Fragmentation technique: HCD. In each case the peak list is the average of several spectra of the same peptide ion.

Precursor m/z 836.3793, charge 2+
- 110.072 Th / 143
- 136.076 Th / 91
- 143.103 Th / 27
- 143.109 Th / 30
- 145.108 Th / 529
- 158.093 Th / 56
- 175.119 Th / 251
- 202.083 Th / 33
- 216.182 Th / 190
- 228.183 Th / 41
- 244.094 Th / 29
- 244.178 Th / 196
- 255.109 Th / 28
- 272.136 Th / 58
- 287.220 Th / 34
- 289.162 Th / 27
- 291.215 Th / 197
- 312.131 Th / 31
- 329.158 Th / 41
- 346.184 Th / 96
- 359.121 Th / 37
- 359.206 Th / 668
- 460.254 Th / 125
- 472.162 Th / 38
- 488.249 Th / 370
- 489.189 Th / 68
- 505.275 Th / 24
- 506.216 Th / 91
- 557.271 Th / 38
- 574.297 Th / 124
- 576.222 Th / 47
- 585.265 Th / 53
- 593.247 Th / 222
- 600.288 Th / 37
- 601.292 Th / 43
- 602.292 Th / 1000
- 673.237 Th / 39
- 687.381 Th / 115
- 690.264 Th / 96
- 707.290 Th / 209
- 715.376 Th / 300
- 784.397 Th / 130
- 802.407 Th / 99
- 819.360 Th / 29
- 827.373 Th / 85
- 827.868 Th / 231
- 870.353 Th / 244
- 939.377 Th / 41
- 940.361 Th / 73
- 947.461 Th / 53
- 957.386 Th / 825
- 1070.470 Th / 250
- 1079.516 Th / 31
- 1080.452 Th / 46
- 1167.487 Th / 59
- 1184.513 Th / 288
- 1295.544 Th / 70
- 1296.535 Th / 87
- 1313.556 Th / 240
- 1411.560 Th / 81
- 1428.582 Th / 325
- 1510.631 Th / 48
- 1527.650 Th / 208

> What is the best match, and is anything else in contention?
[+144.1021]-VDENISYNSC[+57.0215]GNR (0.99)

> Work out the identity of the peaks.
175.119 is y1+, 289.162 is y2+, 346.184 is y3+, 506.216 is y4+, 593.247 is y5+, 707.290 is y6+, 870.353 is y7+, 957.386 is y8+, 1070.470 is y9+, 1184.513 is y10+, 1313.556 is y11+, 1428.582 is y12+, 244.178 is b1+, 359.206 is b2+, 488.249 is b3+, 602.292 is b4+, 715.376 is b5+, 802.407 is b6+, 1079.516 is b8+, 158.093 is y1-NH3+, 272.136 is y2-NH3+, 329.158 is y3-NH3+, 489.189 is y4-NH3+, 576.222 is y5-NH3+, 690.264 is y6-NH3+, 939.377 is y8-H2O+, 940.361 is y8-NH3+, 1167.487 is y10-NH3+, 1295.544 is y11-H2O+, 1296.535 is y11-NH3+, 1411.560 is y12-NH3+, 585.265 is b4-NH3+, 784.397 is b6-H2O+, 947.461 is b7-H2O+, 216.182 is a1+, 460.254 is a3+, 574.297 is a4+, 687.381 is a5+, 827.373 is precursor-H2O++, 827.868 is precursor-NH3++, 202.083 is internal NS, 244.094 is internal EN, 359.121 is internal DEN, 136.076 is immonium Y, 145.108 is intact tag

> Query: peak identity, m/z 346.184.
The ion y3+ accounts for m/z 346.184: the last 3 residues (GNR), charge 1+.

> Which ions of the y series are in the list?
y1, y2, y3, y4, y5, y6, y7, y8, y9, y10, y11 and y12.

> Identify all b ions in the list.
b1, b2, b3, b4, b5, b6 and b8.